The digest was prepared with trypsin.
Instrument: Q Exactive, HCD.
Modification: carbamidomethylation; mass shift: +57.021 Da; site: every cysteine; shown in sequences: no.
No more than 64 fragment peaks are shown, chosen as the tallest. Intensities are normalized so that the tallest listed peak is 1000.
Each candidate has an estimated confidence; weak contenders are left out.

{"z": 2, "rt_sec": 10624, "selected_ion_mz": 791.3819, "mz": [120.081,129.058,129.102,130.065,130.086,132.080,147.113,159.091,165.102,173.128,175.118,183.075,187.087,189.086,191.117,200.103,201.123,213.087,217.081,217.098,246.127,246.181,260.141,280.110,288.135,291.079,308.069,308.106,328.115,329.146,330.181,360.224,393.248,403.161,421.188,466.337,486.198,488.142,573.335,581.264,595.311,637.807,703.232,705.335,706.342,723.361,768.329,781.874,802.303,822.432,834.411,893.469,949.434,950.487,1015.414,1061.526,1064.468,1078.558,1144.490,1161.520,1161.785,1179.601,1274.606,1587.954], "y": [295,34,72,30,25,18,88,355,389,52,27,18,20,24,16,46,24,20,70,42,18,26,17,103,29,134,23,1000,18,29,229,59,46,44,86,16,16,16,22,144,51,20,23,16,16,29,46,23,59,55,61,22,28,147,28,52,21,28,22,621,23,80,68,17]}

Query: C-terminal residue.
Lysine (K)

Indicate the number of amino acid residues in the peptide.
Peptide length = 14 residues.

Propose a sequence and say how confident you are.
SEWTQGAVQSDFVK, very high, 99%

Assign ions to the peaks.
imm. F = 120.08, y1-H2O = 129.10, y1-NH3 = 130.09, y1 = 147.11, imm. W = 159.09, a2 = 189.09, b2 = 217.08, y2 = 246.18, y3 = 393.25, b3 = 403.16, b4-H2O = 486.20, y5 = 595.31, y6-NH3 = 706.34, y6 = 723.36, y7 = 822.43, y8 = 893.47, y9 = 950.49, y10-NH3 = 1061.53, y10 = 1078.56, y11 = 1179.60

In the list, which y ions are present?
y1, y2, y3, y5, y6, y7, y8, y9, y10 and y11.

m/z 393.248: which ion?
m/z 393.248 is y3: the last 3 residues (FVK), charge 1+.

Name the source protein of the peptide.
Secretory carrier-associated membrane protein (TRIADDRAFT_54284, B3RRL4, Trichoplax adhaerens), residues 303 to 316.

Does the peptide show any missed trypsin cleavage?
No missed cleavages.